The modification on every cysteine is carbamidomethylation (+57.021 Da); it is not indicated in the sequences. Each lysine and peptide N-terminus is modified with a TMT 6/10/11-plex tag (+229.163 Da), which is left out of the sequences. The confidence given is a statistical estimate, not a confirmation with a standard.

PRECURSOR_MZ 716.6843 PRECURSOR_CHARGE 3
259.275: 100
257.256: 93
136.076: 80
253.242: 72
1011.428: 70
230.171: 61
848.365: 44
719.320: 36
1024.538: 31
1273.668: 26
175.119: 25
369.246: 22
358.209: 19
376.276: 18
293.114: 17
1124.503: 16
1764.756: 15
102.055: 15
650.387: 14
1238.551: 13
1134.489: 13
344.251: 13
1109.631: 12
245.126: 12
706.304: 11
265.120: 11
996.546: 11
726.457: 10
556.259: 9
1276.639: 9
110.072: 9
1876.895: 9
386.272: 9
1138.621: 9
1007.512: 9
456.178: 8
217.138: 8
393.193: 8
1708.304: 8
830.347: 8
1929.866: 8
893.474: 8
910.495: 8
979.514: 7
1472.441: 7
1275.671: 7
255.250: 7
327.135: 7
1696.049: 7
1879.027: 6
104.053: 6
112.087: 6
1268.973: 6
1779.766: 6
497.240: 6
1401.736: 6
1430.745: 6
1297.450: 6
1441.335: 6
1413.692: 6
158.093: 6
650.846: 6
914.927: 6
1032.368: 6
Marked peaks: {"Imm-Y": 136.076, "y7+": 1011.428, "whole tag": 230.171, "y6+": 848.365, "y5+": 719.320, "b7+": 1024.538, "y1+": 175.119, "y8+": 1124.503, "Imm-E": 102.055, "b4-NH3+": 650.387, "y9+": 1238.551, "y2-NH3+": 245.126, "a7+": 996.546, "y4+": 556.259, "b1+": 386.272, "b7-NH3+": 1007.512, "internal YEY": 456.178, "y3+": 393.193, "y6-H2O+": 830.347, "b6-NH3+": 893.474, "b6+": 910.495, "Imm-M": 104.053, "Imm-R-NH3": 112.087, "y1-NH3+": 158.093, "b9++": 650.846}
Call: RPPSNENLYEYYMSR, 99%
Monoisotopic mass: 2147.0309 Da
Explained intensity: 45%
Bonds covered: 9 of 14
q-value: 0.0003
Protein: Dynein heavy chain, axonemal (MGAL_10B002493, A0A8B6FN07)
Species: Mytilus galloprovincialis
Measured neutral mass: 2147.031 Da
Stretches of unproven order: P2-E6, M13-S14

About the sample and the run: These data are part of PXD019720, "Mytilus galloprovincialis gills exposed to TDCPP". Material from Mytilus galloprovincialis was analysed. Sample conditions: run type: fraction series; material: gills; mixed conditions: control, solvent control (acetone) and TDCPP 10 µg/L at 7 and 28 days; extract: high pH reversed-phase peptide fraction; fraction: fraction 4. Cleavage enzyme: trypsin. The peptides were measured on LTQ Orbitrap Elite.